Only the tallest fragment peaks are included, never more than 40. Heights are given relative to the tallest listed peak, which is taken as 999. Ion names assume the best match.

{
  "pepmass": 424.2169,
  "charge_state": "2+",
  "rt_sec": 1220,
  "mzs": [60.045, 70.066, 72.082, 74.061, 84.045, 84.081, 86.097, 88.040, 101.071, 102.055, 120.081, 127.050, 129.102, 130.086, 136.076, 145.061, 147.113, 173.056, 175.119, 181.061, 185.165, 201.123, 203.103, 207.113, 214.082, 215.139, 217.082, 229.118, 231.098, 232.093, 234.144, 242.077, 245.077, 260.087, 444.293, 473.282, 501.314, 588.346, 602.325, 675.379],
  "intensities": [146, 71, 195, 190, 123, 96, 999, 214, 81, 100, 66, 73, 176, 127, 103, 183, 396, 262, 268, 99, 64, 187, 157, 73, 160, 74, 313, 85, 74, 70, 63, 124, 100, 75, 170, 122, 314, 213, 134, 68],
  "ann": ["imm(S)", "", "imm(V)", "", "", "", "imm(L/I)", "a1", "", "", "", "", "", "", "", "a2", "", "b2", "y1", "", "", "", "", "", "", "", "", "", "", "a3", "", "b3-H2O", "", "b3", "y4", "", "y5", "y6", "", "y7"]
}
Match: DGSSGGIVR
Reliability: 0.99
PTMs: none; Chemical formula: C33H58N12O14; Error: -0.4 ppm; Bonds covered: 5 of 8; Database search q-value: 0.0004; Source protein: proteasome endopeptidase complex (PLOB_00039462, A0ABN8N0W0); Location: 200-208; Measured neutral mass: 846.419 Da; Stretches of unproven order: D1-G2, G6-V8

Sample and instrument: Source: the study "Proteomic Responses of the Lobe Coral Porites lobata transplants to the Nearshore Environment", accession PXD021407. The sample was sourced from Porites lobata. Sample details: material: coral fragment; extract: host S9 post-mitochondrial protein fraction, tryptic digest. Digested with trypsin. The spectra come from Q Exactive, and fragmentation was by HCD.